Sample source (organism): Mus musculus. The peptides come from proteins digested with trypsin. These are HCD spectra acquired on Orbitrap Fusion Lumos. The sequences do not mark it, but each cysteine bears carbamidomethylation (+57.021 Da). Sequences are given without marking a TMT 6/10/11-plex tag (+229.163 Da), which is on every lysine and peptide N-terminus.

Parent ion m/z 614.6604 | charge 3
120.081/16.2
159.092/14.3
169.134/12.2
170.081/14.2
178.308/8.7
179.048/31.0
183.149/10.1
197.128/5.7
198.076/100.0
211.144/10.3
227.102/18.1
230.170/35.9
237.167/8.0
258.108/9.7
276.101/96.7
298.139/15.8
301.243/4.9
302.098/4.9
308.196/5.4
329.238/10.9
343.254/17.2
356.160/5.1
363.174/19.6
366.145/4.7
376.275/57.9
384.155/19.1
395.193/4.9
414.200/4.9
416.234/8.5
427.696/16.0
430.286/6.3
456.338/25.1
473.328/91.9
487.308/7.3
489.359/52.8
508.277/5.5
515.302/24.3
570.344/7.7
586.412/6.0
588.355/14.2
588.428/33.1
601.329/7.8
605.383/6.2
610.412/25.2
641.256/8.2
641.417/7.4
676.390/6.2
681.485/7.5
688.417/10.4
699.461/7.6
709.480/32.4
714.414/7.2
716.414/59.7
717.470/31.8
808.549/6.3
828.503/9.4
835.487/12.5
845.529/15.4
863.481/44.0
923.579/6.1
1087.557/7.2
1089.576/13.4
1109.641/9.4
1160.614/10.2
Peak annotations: 276.101 y2; 716.414 b5; 863.481 b6; 230.170 intact tag; 179.048 y1; 120.081 Imm-F; 298.139 internal-PEA; 588.355 b4; 1089.576 b8; 835.487 a6; 329.238 b1; 688.417 a5; 1160.614 b9; 570.344 b4-H2O; 487.308 b3; 430.286 b2; 508.277 internal-PEAPL; 308.196 internal-PLP; 301.243 a1; 395.193 internal-PEAP
Peptide matches:
1. VTGTQFPEAPLPVPC | firm
Mods: only the fixed ones; Chemical formula: C81[13C]4H133N18[15N]O24S; Theoretical neutral mass: 1840.9596 Da; Precursor mass error: -0.1 ppm; Bonds covered: 10 of 14; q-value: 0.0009; Protein match: Bifunctional epoxide hydrolase 2 (Ephx2, P34914); Position in protein: 216-230; Neutral mass: 1840.959 Da; Termini: one end was not made by the enzyme; Order not fixed by the main ion series: P7-E8, P10-V13